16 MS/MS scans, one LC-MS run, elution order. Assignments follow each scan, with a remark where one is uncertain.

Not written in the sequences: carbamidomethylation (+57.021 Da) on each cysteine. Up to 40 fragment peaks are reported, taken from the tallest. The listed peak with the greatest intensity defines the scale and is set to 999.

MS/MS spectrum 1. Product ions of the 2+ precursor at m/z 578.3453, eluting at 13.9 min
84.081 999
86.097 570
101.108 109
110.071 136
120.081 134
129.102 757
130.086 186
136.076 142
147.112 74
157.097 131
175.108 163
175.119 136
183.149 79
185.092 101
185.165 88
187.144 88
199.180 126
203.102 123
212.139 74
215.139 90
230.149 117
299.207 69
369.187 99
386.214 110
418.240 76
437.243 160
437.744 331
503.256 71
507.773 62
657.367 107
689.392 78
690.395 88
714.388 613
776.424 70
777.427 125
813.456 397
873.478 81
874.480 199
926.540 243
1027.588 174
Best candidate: KTVLEYFKK (more likely than not)
Ions assigned:
m/z 84.081: imm K-NH3
m/z 129.102: y1-H2O
m/z 714.388: y5
m/z 86.097: imm L/I
m/z 926.540: y7
m/z 130.086: y1-NH3
m/z 1027.588: y8
m/z 136.076: imm Y
m/z 120.081: imm F
m/z 230.149: b2
m/z 101.108: a1
m/z 147.112: y1
m/z 212.139: b2-H2O

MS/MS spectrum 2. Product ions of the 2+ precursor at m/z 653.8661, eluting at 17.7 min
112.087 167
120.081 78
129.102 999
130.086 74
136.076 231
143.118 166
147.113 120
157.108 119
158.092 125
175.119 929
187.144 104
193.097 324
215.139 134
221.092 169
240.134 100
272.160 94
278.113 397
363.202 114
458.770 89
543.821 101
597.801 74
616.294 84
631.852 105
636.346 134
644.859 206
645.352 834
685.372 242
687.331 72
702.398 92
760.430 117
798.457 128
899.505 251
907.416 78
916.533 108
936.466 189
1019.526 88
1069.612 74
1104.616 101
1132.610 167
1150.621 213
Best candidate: GYGITLGNSLRR (highly likely)
Calculated mass: 1305.7153 Da
Backbone bonds with an ion: 5 of 11
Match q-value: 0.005
Order not fixed by the main ion series: G1-Y2, T5-L6, G7-R11
Ions assigned:
m/z 175.119: y1
m/z 645.352: prec-NH3^2+
m/z 278.113: b3
m/z 193.097: a2
m/z 899.505: y8-NH3
m/z 685.372: y6-NH3
m/z 136.076: imm Y
m/z 644.859: prec-H2O^2+
m/z 221.092: b2
m/z 1132.610: b11
m/z 112.087: imm R-NH3
m/z 215.139: internal IT
m/z 798.457: y7-NH3
m/z 158.092: y1-NH3
m/z 157.108: y1-H2O
m/z 916.533: y8
m/z 187.144: internal IT-CO
m/z 543.821: y10^2+
m/z 1104.616: a11
m/z 272.160: internal GIT
m/z 702.398: y6
m/z 458.770: y8^2+
m/z 1069.612: y10-NH3

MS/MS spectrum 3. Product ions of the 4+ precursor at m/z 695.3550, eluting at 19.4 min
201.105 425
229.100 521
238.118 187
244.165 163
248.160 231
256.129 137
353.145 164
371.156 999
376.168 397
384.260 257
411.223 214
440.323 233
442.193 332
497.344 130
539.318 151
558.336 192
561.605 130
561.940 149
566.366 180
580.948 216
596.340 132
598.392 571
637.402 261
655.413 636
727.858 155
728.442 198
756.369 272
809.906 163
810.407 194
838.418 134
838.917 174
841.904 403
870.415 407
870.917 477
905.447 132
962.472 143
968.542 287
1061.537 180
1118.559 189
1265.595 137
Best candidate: unassigned

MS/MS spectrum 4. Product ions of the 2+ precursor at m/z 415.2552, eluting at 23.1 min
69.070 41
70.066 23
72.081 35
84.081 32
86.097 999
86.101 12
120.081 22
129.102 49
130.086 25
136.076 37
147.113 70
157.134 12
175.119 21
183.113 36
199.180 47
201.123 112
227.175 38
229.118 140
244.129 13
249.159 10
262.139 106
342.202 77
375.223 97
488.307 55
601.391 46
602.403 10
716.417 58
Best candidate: IIDLIDK (less likely); else ILDIIDK (less likely); else LLDILDK (less likely); else ILDLIDK (less likely)
Ions assigned (best match):
m/z 86.097: imm L/I
m/z 229.118: internal ID
m/z 201.123: internal ID-CO
m/z 262.139: y2
m/z 375.223: y3
m/z 342.202: b3
m/z 147.113: y1
m/z 716.417: y6
m/z 488.307: y4
m/z 129.102: y1-H2O
m/z 199.180: a2
m/z 227.175: b2
m/z 84.081: imm K-NH3
m/z 130.086: y1-NH3
m/z 244.129: y2-H2O

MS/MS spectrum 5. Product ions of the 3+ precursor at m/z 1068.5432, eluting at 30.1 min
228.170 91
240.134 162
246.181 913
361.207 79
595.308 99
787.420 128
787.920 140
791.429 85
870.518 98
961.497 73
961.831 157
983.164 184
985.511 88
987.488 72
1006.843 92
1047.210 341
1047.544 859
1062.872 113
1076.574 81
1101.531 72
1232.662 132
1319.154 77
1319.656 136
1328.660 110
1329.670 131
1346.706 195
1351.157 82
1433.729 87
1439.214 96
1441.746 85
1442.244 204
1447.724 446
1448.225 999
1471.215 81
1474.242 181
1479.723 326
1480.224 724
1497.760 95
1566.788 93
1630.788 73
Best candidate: VSAPLFVRPETGM(ox)NDNLNGVERPVSFDVK (highly likely)
Calculated mass: 3202.6081 Da
Backbone bonds with an ion: 9 of 28
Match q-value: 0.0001
Order not fixed by the main ion series: V1-R8, P9-D15, N16-L17, G19-V20, E21-R22, P23-V24, S25-F26, V28-K29
Ions assigned:
m/z 246.181: y2
m/z 1047.544: prec-CH4SO^3+ iso1
m/z 1480.224: b27^2+ iso1
m/z 1047.210: prec-CH4SO^3+
m/z 1479.723: b27^2+
m/z 1346.706: y12
m/z 240.134: b3-H2O
m/z 787.920: y14^2+ iso1
m/z 1232.662: y11
m/z 1329.670: y12-NH3
m/z 787.420: y14^2+
m/z 1062.872: prec-NH3^3+
m/z 595.308: y5
m/z 870.518: b8
m/z 1497.760: b14-H2O
m/z 1566.788: b15-CH4SO
m/z 228.170: y2-H2O
m/z 791.429: y7
m/z 1076.574: y9
m/z 1471.215: b27-NH3^2+
m/z 361.207: y3
m/z 1630.788: b15

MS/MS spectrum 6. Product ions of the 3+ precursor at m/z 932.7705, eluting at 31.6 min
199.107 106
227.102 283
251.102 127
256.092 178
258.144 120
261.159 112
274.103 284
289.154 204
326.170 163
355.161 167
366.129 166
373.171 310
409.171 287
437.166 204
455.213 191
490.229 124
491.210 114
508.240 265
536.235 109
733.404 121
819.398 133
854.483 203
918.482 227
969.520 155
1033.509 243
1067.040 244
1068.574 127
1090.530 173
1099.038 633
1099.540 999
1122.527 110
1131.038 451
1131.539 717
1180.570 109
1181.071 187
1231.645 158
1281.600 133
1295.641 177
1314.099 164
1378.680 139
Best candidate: VASDYPEVELNHM(ox)YVDNAAM(ox)QLVR (highly likely)
Calculated mass: 2795.2895 Da
Backbone bonds with an ion: 7 of 23
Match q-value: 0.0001
Order not fixed by the main ion series: V1-S3, P6-M13, Y14-V15, N17-A18, A19-R24
Ions assigned:
m/z 1099.540: y19-CH4SO^2+ iso1
m/z 1131.539: y19^2+ iso1
m/z 1099.038: y19-CH4SO^2+
m/z 1131.038: y19^2+
m/z 373.171: b4
m/z 274.103: internal ASD
m/z 508.240: a5
m/z 1033.509: y9
m/z 918.482: y8
m/z 437.166: internal ASDY
m/z 854.483: y8-CH4SO
m/z 455.213: internal PEVE
m/z 256.092: internal ASD-H2O
m/z 1295.641: y11
m/z 355.161: b4-H2O
m/z 366.129: internal SDY
m/z 326.170: internal PEV
m/z 1231.645: y11-CH4SO
m/z 1378.680: y12-CH4SO
m/z 1068.574: y10-CH4SO
m/z 733.404: y6
m/z 258.144: b3
m/z 1122.527: y19-NH3^2+
m/z 536.235: b5

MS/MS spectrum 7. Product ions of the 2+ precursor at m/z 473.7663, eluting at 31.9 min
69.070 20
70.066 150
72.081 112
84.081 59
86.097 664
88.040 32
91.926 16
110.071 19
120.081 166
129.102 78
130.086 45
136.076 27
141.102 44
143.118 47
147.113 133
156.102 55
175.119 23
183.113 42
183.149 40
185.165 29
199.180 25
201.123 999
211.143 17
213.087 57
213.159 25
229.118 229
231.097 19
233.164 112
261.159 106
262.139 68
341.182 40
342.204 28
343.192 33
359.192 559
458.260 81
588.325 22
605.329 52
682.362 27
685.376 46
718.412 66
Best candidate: DILFVPDK (highly likely)
Calculated mass: 945.5171 Da
Backbone bonds with an ion: 6 of 7
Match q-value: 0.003
Order not fixed by the main ion series: D1-I2
Ions assigned:
m/z 201.123: a2
m/z 86.097: imm L/I
m/z 359.192: y3
m/z 229.118: b2
m/z 120.081: imm F
m/z 70.066: imm P
m/z 147.113: y1
m/z 72.081: imm V
m/z 233.164: internal LF-CO
m/z 261.159: internal LF
m/z 458.260: y4
m/z 129.102: y1-H2O
m/z 262.139: y2
m/z 718.412: y6
m/z 84.081: imm K-NH3
m/z 213.087: internal PD
m/z 605.329: y5
m/z 130.086: y1-NH3
m/z 341.182: y3-H2O
m/z 88.040: a1
m/z 342.204: b3

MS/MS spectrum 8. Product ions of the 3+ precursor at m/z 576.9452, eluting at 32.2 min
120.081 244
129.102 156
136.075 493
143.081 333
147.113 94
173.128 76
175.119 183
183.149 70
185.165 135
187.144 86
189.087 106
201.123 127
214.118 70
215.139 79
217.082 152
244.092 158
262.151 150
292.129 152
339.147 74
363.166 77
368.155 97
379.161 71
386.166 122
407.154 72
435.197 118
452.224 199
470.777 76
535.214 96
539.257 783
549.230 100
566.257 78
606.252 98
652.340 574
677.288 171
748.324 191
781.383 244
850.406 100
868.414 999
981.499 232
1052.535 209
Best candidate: none found

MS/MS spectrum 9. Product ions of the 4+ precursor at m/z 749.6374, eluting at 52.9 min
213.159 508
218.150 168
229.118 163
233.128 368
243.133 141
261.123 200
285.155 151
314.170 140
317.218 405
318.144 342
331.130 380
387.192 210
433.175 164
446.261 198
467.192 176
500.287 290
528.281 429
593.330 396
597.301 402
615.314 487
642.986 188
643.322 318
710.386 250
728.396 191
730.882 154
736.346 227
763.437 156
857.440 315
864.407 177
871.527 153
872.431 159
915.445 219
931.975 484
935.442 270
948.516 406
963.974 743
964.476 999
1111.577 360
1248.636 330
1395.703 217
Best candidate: IVPYGPLSLEPSTM(ox)VFHYGQAVFEGLK (highly likely)
Calculated mass: 2994.5201 Da
Backbone bonds with an ion: 11 of 26
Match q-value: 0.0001
Order not fixed by the main ion series: I1-V2, P3-E10, S12-V15, G19-Q20, A21-V22, G25-K27
Ions assigned:
m/z 964.476: y17^2+ iso1
m/z 963.974: y17^2+
m/z 213.159: b2
m/z 615.314: internal PYGPLS
m/z 931.975: y17-CH4SO^2+
m/z 528.281: internal PYGPL
m/z 948.516: y9
m/z 317.218: y3
m/z 593.330: y5
m/z 1111.577: y10
m/z 318.144: internal PYG
m/z 1248.636: y11
m/z 643.322: y17^3+ iso1
m/z 915.445: y16^2+
m/z 1395.703: y12
m/z 446.261: y4
m/z 642.986: y17^3+
m/z 433.175: internal PSTM(ox)
m/z 763.437: y7

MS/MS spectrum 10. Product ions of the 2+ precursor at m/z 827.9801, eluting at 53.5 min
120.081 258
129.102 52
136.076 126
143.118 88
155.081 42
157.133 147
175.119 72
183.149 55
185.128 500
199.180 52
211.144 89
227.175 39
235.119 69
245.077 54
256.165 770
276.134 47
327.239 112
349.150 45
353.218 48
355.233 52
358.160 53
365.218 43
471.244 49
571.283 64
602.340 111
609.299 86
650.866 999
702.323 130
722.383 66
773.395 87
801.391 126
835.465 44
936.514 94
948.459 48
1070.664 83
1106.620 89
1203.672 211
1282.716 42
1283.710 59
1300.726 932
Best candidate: ALAVPPGLTLLAFSER (almost certain)
Calculated mass: 1653.9454 Da
Backbone bonds with an ion: 10 of 15
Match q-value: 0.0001
Order not fixed by the main ion series: A1-L2, G7-L8, A12-E15
Ions assigned:
m/z 650.866: y12^2+
m/z 1300.726: y12
m/z 256.165: b3
m/z 185.128: b2
m/z 120.081: imm F
m/z 1203.672: y11
m/z 157.133: a2
m/z 327.239: a4
m/z 602.340: y11^2+
m/z 936.514: y8
m/z 1106.620: y10
m/z 609.299: y5
m/z 175.119: y1
m/z 722.383: y6
m/z 1283.710: y12-H2O iso1
m/z 199.180: internal LL-CO
m/z 355.233: b4
m/z 835.465: y7
m/z 365.218: internal AVPP
m/z 1282.716: y12-H2O
m/z 155.081: internal PG
m/z 227.175: internal LL

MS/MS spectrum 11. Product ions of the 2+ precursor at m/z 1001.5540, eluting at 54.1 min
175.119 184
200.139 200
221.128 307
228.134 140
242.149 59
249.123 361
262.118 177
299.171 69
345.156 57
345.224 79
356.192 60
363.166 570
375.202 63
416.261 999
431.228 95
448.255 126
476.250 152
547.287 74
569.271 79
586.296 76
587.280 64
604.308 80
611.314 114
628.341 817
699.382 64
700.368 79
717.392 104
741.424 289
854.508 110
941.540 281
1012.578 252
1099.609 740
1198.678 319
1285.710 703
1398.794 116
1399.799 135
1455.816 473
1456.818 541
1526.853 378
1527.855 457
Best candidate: TFNIAGLSVSASIIPDAGLR (almost certain)
Calculated mass: 2001.0895 Da
Backbone bonds with an ion: 16 of 19
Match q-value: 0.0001
Order not fixed by the main ion series: T1-F2, P15-D16, G18-L19
Ions assigned:
m/z 416.261: y4
m/z 628.341: y6
m/z 1099.609: y11
m/z 1285.710: y13
m/z 363.166: b3
m/z 1456.818: y15 iso1
m/z 1455.816: y15
m/z 1527.855: y16 iso1
m/z 1526.853: y16
m/z 249.123: b2
m/z 1198.678: y12
m/z 221.128: a2
m/z 741.424: y7
m/z 941.540: y9
m/z 1012.578: y10
m/z 200.139: internal NI-CO
m/z 175.119: y1
m/z 262.118: internal FN
m/z 476.250: b4
m/z 228.134: internal NI
m/z 1399.799: y14 iso1
m/z 448.255: a4
m/z 1398.794: y14
m/z 611.314: y6-NH3
m/z 854.508: y8
m/z 717.392: b7
m/z 604.308: b6
m/z 700.368: b7-NH3
m/z 345.224: y3
m/z 586.296: b6-H2O
m/z 547.287: b5
m/z 299.171: internal NIA
m/z 587.280: b6-NH3
m/z 699.382: b7-H2O
m/z 375.202: internal FNI
m/z 356.192: internal NIAG
m/z 242.149: internal IAG
m/z 345.156: b3-H2O

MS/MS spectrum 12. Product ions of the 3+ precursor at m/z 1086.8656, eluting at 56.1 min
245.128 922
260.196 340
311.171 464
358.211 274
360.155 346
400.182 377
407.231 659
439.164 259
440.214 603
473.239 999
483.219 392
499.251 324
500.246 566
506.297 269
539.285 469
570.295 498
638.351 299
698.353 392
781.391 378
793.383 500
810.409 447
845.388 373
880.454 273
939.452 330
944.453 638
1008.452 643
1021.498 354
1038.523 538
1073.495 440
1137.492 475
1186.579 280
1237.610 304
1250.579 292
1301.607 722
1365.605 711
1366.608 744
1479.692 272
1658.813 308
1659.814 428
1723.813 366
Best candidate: ASLNNPNVEVVGINDPFIDLEYM(ox)QYM(ox)LK (highly likely)
Calculated mass: 3257.5625 Da
Backbone bonds with an ion: 13 of 27
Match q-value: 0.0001
Order not fixed by the main ion series: A1-N5, P6-V8, V11-I18, L27-K28
Ions assigned:
m/z 473.239: internal DPFI
m/z 245.128: internal PF
m/z 1366.608: y10 iso1
m/z 1301.607: y10-CH4SO
m/z 1365.605: y10
m/z 407.231: y3
m/z 1008.452: y7
m/z 944.453: y7-CH4SO
m/z 440.214: internal PNVE
m/z 500.246: b5
m/z 1038.523: b10
m/z 793.383: b8-NH3
m/z 570.295: y4
m/z 1137.492: y8
m/z 539.285: internal PNVEV
m/z 311.171: internal PNV
m/z 810.409: b8
m/z 1073.495: y8-CH4SO
m/z 1659.814: y13-CH4SO iso1
m/z 698.353: y5
m/z 483.219: b5-NH3
m/z 781.391: y6-CH4SO
m/z 400.182: internal GIND
m/z 845.388: y6
m/z 1021.498: b10-NH3
m/z 360.155: internal DPF
m/z 260.196: y2
m/z 939.452: b9
m/z 1658.813: y13-CH4SO
m/z 638.351: internal PNVEVV
m/z 1250.579: y9
m/z 1186.579: y9-CH4SO
m/z 358.211: internal PFI
m/z 506.297: y4-CH4SO
m/z 439.164: internal YM(ox)Q

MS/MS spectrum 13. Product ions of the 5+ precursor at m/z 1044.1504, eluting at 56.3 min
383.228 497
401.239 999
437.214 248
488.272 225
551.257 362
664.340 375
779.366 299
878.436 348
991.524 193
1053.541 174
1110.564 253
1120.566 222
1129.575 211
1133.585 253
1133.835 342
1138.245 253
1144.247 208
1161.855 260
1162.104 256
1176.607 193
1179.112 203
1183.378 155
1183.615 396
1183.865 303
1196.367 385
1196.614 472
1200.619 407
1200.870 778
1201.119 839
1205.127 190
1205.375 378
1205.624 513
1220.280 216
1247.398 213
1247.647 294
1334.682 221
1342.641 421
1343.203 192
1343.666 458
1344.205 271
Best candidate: no reliable match

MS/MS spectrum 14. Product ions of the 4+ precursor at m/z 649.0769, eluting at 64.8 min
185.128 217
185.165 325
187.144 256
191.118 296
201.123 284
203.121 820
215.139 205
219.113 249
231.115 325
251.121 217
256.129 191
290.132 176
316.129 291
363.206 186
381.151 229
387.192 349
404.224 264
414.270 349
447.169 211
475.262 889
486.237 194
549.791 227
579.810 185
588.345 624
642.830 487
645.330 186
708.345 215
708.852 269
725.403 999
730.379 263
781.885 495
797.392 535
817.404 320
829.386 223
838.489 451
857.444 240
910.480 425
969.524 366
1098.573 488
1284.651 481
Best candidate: VMTATASQGLAFMWEMLHIAAASR (almost certain)
Calculated mass: 2592.2651 Da
Backbone bonds with an ion: 12 of 23
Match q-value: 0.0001
Order not fixed by the main ion series: V1-M2, T3-L10, A21-R24
Ions assigned:
m/z 725.403: y7
m/z 475.262: y5
m/z 203.121: a2
m/z 588.345: y6
m/z 781.885: y13^2+
m/z 1098.573: y10
m/z 642.830: y11^2+
m/z 1284.651: y11
m/z 838.489: y8
m/z 969.524: y9
m/z 231.115: b2
m/z 817.404: y14^2+
m/z 191.118: internal AF-CO
m/z 316.129: internal WE
m/z 708.852: y12^2+ iso1
m/z 404.224: y4
m/z 219.113: internal AF
m/z 549.791: y10^2+
m/z 829.386: b9-H2O
m/z 185.128: internal LA
m/z 708.345: y12^2+
m/z 447.169: internal MWE
m/z 486.237: b5-H2O
m/z 363.206: y7^2+

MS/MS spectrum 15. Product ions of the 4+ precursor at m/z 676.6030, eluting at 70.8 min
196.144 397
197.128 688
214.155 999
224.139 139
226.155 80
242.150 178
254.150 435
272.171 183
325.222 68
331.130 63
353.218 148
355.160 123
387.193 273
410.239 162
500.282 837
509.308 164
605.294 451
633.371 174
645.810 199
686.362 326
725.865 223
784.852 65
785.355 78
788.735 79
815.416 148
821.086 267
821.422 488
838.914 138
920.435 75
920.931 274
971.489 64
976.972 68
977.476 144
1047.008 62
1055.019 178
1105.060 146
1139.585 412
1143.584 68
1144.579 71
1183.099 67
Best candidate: no peptide assigned

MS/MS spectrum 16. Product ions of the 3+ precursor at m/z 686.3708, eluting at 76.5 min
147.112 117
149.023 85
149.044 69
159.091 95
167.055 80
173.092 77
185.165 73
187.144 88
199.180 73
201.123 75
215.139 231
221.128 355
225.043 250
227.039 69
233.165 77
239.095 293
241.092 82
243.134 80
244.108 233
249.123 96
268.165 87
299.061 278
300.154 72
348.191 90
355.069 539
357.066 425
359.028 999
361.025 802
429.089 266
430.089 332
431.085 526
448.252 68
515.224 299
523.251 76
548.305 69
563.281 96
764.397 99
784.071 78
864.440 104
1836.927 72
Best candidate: unidentified

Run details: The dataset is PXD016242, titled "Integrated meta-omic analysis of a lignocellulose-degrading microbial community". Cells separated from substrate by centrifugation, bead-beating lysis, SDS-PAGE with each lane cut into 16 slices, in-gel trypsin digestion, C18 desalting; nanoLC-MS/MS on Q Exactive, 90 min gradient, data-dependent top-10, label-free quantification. Recorded for this sample: organism: SEM1b microbial consortium (Ruminiclostridium thermocellum, Coprothermobacter proteolyticus, Methanothermobacter thermautotrophicus and others); material: cells from culture; medium: spruce cellulose medium; time: 13 h. Proteins were cut into peptides with trypsin. MS2 spectra: HCD, acquired on Q Exactive.